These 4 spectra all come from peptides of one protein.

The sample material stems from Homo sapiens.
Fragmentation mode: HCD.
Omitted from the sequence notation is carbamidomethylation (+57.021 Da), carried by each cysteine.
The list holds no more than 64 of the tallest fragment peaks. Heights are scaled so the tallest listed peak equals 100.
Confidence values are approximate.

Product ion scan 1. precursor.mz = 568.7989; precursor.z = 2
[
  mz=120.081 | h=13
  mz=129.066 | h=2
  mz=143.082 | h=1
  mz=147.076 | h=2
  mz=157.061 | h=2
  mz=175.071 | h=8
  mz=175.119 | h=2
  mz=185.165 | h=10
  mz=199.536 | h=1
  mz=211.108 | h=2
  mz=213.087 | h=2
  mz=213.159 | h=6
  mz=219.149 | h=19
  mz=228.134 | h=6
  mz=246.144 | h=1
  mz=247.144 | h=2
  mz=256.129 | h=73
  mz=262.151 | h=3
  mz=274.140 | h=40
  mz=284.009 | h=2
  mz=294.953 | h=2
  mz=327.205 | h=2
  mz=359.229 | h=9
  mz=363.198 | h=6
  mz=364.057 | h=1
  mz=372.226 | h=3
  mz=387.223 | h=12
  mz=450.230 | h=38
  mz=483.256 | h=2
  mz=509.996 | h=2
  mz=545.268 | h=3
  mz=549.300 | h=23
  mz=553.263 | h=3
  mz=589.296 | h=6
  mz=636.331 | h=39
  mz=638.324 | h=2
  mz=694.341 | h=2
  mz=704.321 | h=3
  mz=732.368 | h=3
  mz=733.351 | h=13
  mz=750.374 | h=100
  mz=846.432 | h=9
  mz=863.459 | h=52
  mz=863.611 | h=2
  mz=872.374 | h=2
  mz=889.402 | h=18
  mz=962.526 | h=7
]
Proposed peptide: SSVINSVSTSR - confident
Peaks accounted for: y7+ 750.37; b3-H2O+ 256.13; y8+ 863.46; b3+ 274.14; y6+ 636.33; y4+ 450.23; y5+ 549.30; y7-NH3+ 733.35; b4+ 387.22; int. VI-CO 185.17; a4+ 359.23; y8-NH3+ 846.43; b2+ 175.07; y9+ 962.53; int. VI 213.16; int. IN 228.13; y3+ 363.20; y7-H2O+ 732.37; y2+ 262.15; y1+ 175.12; a2+ 147.08; b2-H2O+ 157.06; b5-H2O+ 483.26; int. VIN 327.21; a3+ 246.14

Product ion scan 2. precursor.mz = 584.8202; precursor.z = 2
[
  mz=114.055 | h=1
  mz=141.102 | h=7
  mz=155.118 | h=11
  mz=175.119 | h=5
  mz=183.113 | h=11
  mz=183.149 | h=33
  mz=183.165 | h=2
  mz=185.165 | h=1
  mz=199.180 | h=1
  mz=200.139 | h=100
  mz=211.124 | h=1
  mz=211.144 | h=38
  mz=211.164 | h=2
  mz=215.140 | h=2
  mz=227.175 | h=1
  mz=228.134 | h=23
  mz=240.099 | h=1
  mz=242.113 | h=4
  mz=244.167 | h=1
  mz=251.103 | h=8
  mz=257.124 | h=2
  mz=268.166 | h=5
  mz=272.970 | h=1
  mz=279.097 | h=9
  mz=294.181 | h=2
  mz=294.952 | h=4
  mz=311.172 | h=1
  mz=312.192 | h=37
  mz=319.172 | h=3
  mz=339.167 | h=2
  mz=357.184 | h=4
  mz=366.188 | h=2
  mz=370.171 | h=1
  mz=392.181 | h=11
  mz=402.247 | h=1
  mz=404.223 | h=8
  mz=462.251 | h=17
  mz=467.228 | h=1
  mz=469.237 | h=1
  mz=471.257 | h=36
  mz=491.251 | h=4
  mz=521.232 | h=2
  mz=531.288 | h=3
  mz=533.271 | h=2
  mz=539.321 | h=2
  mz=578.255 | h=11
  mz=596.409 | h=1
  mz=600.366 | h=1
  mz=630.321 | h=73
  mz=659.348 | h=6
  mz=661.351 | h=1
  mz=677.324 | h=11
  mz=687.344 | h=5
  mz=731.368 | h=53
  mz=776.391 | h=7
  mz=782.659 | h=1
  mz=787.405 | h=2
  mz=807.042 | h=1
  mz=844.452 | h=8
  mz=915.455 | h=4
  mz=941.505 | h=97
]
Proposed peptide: NIPLTPETQR - confident
Peaks accounted for: a2+ 200.14; y8+ 941.51; y5+ 630.32; y6+ 731.37; int. IP 211.14; int. PLT 312.19; y8++ 471.26; int. IP-CO 183.15; b2+ 228.13; y8-H2O++ 462.25; y7+ 844.45; y3+ 404.22; y1+ 175.12; y6-H2O++ 357.18; y4+ 533.27; int. PLT-H2O 294.18; b5+ 539.32; y6++ 366.19; int. LT 215.14

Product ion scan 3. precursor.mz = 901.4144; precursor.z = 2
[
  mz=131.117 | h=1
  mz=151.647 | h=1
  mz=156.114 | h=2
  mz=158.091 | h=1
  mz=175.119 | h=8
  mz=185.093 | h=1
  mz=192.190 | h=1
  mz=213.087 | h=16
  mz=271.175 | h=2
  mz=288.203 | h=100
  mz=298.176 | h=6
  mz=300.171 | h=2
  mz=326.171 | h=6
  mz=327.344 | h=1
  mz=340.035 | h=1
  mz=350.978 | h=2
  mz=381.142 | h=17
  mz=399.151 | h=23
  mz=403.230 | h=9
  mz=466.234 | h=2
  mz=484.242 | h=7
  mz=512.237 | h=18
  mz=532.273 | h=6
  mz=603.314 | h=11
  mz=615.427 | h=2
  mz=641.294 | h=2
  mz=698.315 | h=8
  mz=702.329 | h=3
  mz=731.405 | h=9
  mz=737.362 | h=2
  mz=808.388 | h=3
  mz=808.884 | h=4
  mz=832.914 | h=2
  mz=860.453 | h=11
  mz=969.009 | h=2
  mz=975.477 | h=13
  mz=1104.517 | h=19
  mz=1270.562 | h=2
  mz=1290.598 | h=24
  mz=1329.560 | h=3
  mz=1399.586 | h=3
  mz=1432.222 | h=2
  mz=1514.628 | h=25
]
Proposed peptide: [Acetyl]-GSPDIWEDEKAEDLR - confident
Peaks accounted for: y2+ 288.20; b13+ 1514.63; y10+ 1290.60; b4+ 399.15; y9+ 1104.52; b5+ 512.24; b4-H2O+ 381.14; int. PD 213.09; y8+ 975.48; y7+ 860.45; y5+ 603.31; y3+ 403.23; y6+ 731.41; b6+ 698.32; y1+ 175.12; a5+ 484.24; int. PDI 326.17; y4+ 532.27; y13++ M+1 808.88; y13++ 808.39; y2-NH3+ 271.18; b11+ 1270.56; int. PDIWE 641.29; int. IW 300.17; int. SP 185.09; y1-NH3+ 158.09

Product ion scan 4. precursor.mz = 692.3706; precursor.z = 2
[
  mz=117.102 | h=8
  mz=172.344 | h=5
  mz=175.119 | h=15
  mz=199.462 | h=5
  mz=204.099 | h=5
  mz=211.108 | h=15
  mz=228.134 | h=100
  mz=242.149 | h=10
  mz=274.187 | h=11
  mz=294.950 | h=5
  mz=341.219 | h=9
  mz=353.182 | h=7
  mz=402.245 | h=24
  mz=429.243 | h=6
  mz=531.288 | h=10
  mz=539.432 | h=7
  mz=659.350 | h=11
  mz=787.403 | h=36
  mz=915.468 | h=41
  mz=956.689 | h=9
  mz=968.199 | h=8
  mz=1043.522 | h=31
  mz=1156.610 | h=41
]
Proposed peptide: VQLQQQQEQVR - confident
Peaks accounted for: b2+ 228.13; y7+ 915.47; y9+ 1156.61; y6+ 787.40; y8+ 1043.52; y3+ 402.25; y1+ 175.12; b2-NH3+ 211.11; y2+ 274.19; y5+ 659.35; int. QL 242.15; y4+ 531.29; b3+ 341.22

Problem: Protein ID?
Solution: Transcription factor AP-4 (TFAP4, Q01664).

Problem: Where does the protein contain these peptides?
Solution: NIPLTPETQR (33-42), GSPDIWEDEKAEDLR (138-152), VQLQQQQEQVR (195-205), SSVINSVSTSR (256-266).

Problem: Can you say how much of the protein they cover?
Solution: The sequence coverage is 47 of 338 residues, equal to 14%.